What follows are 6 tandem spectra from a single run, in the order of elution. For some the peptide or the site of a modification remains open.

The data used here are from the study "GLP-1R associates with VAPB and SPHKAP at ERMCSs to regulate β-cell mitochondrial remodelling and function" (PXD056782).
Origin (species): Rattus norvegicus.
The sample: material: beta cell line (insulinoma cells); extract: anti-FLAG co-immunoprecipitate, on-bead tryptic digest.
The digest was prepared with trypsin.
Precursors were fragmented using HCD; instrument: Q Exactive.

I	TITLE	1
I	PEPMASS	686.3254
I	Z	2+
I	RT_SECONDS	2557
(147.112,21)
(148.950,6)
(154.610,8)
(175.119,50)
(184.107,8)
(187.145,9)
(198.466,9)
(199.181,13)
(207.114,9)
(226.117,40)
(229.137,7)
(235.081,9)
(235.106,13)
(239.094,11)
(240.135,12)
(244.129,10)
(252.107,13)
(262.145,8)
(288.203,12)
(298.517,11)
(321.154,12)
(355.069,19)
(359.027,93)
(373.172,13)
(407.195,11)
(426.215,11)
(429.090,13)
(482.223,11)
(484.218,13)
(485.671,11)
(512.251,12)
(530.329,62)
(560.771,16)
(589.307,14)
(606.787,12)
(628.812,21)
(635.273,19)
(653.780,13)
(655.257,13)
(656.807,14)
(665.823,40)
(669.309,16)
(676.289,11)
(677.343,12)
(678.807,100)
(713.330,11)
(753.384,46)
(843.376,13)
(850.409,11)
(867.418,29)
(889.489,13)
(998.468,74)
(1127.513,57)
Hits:
1. DKEMNSQIYSR as its M+1 isotope, 0.99
Formula: C56H91N17O21S; Theoretical neutral mass: 1369.6296 Da
Identified fragments: y8 = 998.47; y9 = 1127.51; y1 = 175.12; y6 = 753.38; b2-H2O = 226.12; b3 = 373.17; y7-NH3 = 850.41; b2 = 244.13

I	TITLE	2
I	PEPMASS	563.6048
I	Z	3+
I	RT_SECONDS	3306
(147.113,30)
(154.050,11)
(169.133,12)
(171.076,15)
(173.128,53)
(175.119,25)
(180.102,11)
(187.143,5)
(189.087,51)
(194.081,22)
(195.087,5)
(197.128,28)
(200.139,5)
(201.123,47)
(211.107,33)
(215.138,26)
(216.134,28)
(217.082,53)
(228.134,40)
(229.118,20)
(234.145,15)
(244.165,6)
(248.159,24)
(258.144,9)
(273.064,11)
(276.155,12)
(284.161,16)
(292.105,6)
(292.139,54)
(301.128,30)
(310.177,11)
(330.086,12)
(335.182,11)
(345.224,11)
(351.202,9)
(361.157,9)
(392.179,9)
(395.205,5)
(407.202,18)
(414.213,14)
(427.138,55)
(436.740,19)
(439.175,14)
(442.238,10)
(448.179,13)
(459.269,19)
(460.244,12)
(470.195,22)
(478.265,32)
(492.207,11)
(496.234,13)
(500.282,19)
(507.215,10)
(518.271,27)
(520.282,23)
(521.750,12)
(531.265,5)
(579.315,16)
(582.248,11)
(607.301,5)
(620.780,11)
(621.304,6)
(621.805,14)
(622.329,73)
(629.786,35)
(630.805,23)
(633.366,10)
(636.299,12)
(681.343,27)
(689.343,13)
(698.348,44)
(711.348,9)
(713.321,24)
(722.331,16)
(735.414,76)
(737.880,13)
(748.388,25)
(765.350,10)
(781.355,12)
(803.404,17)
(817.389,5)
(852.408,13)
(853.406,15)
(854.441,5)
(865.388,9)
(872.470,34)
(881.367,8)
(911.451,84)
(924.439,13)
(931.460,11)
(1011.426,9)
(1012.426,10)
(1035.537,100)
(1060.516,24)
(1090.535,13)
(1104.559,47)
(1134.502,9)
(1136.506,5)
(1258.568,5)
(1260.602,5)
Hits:
1. VESLPGDHGTSFPDTK as its M+2 isotope, 0.65
Identified fragments: a2 = 201.12; y12++ = 629.79; b2-H2O = 211.11; y1 = 147.11; y2 = 248.16; b2 = 229.12; y8 13C = 853.41; y8 = 852.41; y4 = 460.24; y12-H2O++ = 620.78; y12 = 1258.57; y5 = 607.30; b8-H2O = 817.39

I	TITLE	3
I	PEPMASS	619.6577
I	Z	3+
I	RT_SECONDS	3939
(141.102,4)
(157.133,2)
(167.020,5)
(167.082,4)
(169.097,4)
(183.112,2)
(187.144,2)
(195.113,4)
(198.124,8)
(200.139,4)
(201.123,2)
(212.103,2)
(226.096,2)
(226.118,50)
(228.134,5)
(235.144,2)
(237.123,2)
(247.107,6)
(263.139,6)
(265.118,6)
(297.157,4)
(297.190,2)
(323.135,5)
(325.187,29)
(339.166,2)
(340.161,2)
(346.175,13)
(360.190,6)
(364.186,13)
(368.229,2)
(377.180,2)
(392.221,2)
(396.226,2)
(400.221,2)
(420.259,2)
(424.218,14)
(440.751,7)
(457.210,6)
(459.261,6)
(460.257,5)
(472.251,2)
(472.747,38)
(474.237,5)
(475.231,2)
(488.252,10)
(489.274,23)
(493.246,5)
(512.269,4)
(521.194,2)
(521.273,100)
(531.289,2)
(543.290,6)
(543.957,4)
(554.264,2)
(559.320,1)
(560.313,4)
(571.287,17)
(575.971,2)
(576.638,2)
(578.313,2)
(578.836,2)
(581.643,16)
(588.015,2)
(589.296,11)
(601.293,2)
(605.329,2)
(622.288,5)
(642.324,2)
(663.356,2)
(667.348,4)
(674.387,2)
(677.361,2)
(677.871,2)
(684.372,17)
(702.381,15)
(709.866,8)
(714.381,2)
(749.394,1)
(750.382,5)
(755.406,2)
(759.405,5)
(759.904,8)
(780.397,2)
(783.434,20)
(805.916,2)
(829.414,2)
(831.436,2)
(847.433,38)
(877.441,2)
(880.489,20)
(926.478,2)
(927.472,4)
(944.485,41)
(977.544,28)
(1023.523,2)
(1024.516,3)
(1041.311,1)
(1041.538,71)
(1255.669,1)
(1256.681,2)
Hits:
1. (+43.01)-APQVYTIPPPKEQM(+15.99)AK, 0.85
Formula: C83H133N21O25S; Theoretical neutral mass: 1855.9502 Da
Identified fragments: y9++ = 521.27; y9 = 1041.54; int. PQ = 226.12; y8 = 944.49; y8++ = 472.75; y7 = 847.43; int. PQV = 325.19; y9-CH4SO = 977.54; y9-CH4SO++ = 489.27; y7-CH4SO = 783.43; y8-CH4SO = 880.49; y15+++ = 581.64; int. PQVYTI = 702.38; y7++ = 424.22; int. VYT-H2O = 346.18; int. VYT = 364.19; int. PQVYT = 589.30; int. PQVY = 488.25; y13++ 13C = 759.90; y12++ = 709.87; int. PQ-CO = 198.12; y8-CH4SO++ = 440.75; int. VY = 263.14; int. YT-H2O = 247.11; int. YT = 265.12; b3-NH3 = 323.14; y13++ = 759.41; y5 = 622.29; y6 = 750.38; int. QV = 228.13; y4 = 493.25; y2-H2O = 200.14; y9-H2O++ = 512.27; int. PP = 195.11; y9-NH3 = 1024.52; int. VY-CO = 235.14; b2 = 212.10; y4-H2O = 475.23; y12-CH4SO++ = 677.87; y7-CH4SO++ = 392.22; b3 = 340.16; y9-H2O = 1023.52; int. YT-CO = 237.12; int. PPPK = 420.26; y8-H2O = 926.48; int. PPPKEQ = 677.36; y2-NH3 = 201.12; y11 13C = 1256.68; y11 = 1255.67

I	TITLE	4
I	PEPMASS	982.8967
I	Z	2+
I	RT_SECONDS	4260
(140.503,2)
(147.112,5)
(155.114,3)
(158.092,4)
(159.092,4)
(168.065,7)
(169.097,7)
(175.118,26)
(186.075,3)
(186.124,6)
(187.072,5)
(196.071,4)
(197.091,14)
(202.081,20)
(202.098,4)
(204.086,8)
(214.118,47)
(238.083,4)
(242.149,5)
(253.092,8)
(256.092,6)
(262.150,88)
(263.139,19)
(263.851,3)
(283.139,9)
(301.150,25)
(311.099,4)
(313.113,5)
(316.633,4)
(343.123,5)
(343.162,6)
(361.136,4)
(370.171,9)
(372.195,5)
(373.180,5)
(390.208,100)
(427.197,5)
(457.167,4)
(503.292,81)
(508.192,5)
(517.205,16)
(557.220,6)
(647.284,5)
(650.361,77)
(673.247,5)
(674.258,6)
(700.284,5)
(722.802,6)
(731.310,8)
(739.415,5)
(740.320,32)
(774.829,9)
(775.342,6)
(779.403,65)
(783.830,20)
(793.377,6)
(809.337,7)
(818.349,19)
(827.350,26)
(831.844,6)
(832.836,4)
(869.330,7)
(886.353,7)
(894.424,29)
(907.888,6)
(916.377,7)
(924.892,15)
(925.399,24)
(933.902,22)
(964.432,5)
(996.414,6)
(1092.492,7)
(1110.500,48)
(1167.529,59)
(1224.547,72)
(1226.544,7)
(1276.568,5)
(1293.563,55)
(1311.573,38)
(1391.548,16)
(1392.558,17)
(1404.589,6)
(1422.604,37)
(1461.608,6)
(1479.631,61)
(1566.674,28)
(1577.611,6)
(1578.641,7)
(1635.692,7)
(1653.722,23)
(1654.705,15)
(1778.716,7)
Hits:
1. VNSSGES(+79.97)GGESDEFLQSR, 0.99
Formula: C75H118N23O37P; Theoretical neutral mass: 1963.7797 Da
Identified fragments: y3 = 390.21; y2 = 262.15; y4 = 503.29; y5 = 650.36; y11 = 1224.55; y6 = 779.40; y14-H3PO4 = 1479.63; y10 = 1167.53; y12-H3PO4 = 1293.56; y9 = 1110.50; b2 = 214.12; y13-H3PO4 = 1422.60; y14-H3PO4++ = 740.32; y7 = 894.42; y15-H3PO4 = 1566.67; y1 = 175.12; y16-H3PO4++ = 827.35; b3 = 301.15; precursor-H3PO4++ = 933.90; int. NS = 202.08; y15-H3PO4++ = 783.83; y12 13C = 1392.56; y12 = 1391.55; b2-NH3 = 197.09; b3-H2O = 283.14; b4-H2O = 370.17; y9-H2O = 1092.49; b10-H3PO4 = 886.35; b6-NH3 = 557.22; y14 = 1577.61; a2 = 186.12; y12-H3PO4++ = 647.28; y8-NH3 = 964.43; int. GE = 187.07; int. LQ = 242.15; b5-H2O = 427.20; b8-H3PO4 = 700.28; y3-H2O = 372.20; y3-NH3 = 373.18; int. SSGE = 361.14; y1-NH3 = 158.09

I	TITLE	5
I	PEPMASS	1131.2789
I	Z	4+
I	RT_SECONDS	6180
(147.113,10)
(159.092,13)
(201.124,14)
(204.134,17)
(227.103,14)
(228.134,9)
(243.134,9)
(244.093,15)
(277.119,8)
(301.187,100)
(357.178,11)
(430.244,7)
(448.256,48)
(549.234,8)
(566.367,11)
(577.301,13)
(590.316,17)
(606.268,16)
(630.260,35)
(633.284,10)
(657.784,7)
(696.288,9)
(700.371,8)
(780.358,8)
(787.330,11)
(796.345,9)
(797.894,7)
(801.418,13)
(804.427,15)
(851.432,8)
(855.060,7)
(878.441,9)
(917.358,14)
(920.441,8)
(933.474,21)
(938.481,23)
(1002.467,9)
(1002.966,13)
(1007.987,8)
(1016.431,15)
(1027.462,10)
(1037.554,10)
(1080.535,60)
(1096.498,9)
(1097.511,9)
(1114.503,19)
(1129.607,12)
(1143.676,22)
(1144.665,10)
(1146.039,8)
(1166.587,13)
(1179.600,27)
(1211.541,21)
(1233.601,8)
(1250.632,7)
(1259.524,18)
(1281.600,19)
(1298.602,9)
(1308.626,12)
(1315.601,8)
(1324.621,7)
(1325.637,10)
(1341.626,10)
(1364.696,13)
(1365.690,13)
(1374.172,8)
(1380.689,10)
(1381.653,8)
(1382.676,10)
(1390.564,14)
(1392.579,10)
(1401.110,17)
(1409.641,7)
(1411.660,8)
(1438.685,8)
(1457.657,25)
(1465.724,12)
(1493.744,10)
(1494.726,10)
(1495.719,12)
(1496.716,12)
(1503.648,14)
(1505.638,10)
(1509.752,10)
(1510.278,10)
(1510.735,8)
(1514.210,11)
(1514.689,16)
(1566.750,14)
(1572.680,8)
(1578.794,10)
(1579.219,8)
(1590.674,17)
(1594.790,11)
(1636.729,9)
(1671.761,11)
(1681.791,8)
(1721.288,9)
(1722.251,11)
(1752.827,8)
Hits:
1. YPQEHMMVQDMLSPSPMERPEATDIIENAVFENLEFPGK as its M+2 isotope, 0.50
2. YPQEHMMVQDMLSPSPMERPEATDIIEN(+0.98)AVFENLEFPGK as its M+1 isotope, 0.45
The 1 Da shift has two readings: isotope or deamidation.
Identified fragments (top candidate): y3 = 301.19; y9 = 1080.54; y4 = 448.26; b10++ = 630.26; y10 = 1179.60; b25++ = 1457.66; y8 = 933.47; b29+++ = 1114.50; b10 = 1259.52; y10++ = 590.32; y2 = 204.13; b13 = 1590.67; b24++ = 1401.11; int. QD = 244.09; b8 = 1016.43; y7 = 804.43; int. PE = 227.10; b11 = 1390.56; int. LS = 201.12; b7 = 917.36; b12 = 1503.65; y12 13C = 1365.69; y5 = 577.30; y12 = 1364.70; y26++ = 1465.72; b13-NH3++ = 787.33; int. IEN = 357.18; b26++ = 1514.21; y1 = 147.11; y13 = 1493.74; b24-NH3++ = 1392.58; int. IE = 243.13; int. VQ = 228.13; int. FE = 277.12; b13-H2O = 1572.68; y11-NH3 = 1233.60; y31++ = 1752.83; y15-H2O++ = 851.43; y11 = 1250.63; y4-H2O = 430.24

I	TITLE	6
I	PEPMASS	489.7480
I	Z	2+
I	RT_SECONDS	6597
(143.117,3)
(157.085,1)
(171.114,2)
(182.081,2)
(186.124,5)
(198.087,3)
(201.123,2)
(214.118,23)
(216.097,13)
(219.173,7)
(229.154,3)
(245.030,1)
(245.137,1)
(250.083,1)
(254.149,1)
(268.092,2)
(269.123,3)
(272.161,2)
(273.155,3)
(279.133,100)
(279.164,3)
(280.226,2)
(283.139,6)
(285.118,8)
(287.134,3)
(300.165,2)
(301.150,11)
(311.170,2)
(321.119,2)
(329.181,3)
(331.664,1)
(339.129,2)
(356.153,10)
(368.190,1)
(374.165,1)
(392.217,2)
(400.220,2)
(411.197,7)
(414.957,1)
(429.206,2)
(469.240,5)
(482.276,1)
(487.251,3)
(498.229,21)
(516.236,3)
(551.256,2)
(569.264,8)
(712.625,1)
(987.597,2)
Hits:
1. SQALSQTDK as its M+1 isotope, 0.45
Identified fragments: b2 = 216.10; b5-H2O = 469.24; b2-H2O = 198.09; b3-H2O = 269.12; b5 = 487.25; b3 = 287.13; b4 = 400.22